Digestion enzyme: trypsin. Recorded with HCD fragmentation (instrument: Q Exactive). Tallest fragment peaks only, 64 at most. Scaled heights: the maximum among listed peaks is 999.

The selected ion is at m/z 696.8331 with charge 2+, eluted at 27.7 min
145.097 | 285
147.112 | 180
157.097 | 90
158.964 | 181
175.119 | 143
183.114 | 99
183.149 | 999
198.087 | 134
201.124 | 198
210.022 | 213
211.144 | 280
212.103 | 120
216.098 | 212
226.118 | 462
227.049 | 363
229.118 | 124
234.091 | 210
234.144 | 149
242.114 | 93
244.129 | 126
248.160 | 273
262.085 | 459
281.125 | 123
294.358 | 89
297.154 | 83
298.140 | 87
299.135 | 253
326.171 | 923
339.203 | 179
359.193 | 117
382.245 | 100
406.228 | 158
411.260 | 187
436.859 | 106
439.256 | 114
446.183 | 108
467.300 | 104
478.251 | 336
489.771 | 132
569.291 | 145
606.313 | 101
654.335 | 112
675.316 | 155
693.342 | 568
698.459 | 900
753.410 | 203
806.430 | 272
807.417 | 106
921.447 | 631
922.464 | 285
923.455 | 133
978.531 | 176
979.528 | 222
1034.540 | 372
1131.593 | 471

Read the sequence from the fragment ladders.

Precursor (2+) at m/z 696.8331: neutral mass 1391.652 Da.

The y ions, taken from the C-terminus, build up from water plus a proton (19.018):
y1 147.112: +128.094 = K
y2 248.160: +101.048 = T
y4 478.251: +230.091 = tentatively E + T, or M + V, order unknown
y5 606.313: +128.062 = Q
y6 693.342: +87.029 = S
y7 806.430: +113.088 = L/I
y8 921.447: +115.017 = D
y9 1034.540: +113.093 = L/I
y10 1131.593: +97.053 = P
What remains between the final y ion and the whole peptide (MH+)? 261.07 = tentatively C(+57.02) + T, or M(+15.99) + N, order unknown

From these steps alone: [gap 261.07]PLDLSQ[gap 230.091]TK. Each L may be isoleucine.

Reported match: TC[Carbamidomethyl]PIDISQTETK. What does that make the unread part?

261.07 = TC[Carbamidomethyl] (calculated 261.078)
230.091 = TE (calculated 230.090)
Its calculated mass is 1391.660 Da, and the precursor gives 1391.652.

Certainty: 90%
What each peak is: 147.112 [y1] | 234.091 [a2] | 248.160 [y2] | 262.085 [b2] | 326.171 [int PID] | 359.193 [y3-H2O] | 439.256 [int PIDI] | 478.251 [y4] | 606.313 [y5] | 693.342 [y6] | 806.430 [y7] | 921.447 [y8] | 1034.540 [y9] | 1131.593 [y10]